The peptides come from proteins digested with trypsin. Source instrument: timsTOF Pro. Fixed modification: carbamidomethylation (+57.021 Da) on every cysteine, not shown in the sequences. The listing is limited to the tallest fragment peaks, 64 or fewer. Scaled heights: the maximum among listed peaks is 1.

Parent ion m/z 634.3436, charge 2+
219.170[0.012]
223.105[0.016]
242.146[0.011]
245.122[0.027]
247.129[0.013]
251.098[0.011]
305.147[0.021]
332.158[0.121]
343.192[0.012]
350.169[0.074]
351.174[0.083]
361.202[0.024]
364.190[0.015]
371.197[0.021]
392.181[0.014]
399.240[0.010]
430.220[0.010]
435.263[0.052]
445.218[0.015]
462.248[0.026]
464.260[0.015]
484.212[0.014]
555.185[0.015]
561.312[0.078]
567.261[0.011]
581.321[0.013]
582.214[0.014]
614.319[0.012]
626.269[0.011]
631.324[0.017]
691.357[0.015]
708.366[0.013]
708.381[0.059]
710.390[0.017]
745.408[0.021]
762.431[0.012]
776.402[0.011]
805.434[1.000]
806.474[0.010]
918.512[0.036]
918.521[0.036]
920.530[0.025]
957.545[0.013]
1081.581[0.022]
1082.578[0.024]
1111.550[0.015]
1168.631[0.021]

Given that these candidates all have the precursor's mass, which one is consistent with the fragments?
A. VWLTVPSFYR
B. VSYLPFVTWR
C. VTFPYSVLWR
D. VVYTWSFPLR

Candidate B: VSYLPFVTWR. Matched ions (b and y): 2 for A, 9 for B, 2 for C and 2 for D.

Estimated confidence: 99%
Fragment annotation:
y2: 361.202
y3: 462.248
y4: 561.312
y5: 708.381
y6: 805.434
y7: 918.521
y8: 1081.581
y9: 1168.631
b3: 350.169
y3-NH3: 445.218
y5-NH3: 691.357
b3-H2O: 332.158
internal PFVTW: 631.324
y8 isotope: 1082.578